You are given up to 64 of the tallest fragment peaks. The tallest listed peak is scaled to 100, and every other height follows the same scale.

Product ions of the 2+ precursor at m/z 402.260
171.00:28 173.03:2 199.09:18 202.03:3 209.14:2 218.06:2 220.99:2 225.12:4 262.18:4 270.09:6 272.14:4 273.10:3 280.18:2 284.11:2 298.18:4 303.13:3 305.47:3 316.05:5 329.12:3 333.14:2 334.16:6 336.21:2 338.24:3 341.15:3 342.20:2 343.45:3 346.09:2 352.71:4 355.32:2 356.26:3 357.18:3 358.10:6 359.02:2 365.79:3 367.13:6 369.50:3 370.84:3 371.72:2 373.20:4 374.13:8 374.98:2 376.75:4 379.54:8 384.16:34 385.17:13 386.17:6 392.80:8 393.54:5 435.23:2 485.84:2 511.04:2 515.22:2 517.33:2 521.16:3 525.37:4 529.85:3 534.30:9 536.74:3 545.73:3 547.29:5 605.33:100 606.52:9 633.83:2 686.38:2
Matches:
1. VVAVRIF (almost certain)
Matched intensity: 44% | Bond coverage: 4 of 6 | Neutral mass: 802.505 Da
Fragment ions:
y3: 435.23
y4: 534.30
y5: 605.33
b2: 199.09
b3: 270.09
b5: 525.37
a2: 171.00
y5 iso1: 606.52

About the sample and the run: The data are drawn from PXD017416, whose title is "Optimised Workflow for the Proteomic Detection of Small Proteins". Recorded for this sample: organism: Bacillus subtilis; strain: 168 trp+; material: cells; extract: Arg-C digest; method: LTQ Orbitrap Elite, CID. Fragmentation type: CID. MS2 resolution: low (0.5 m/z tolerance).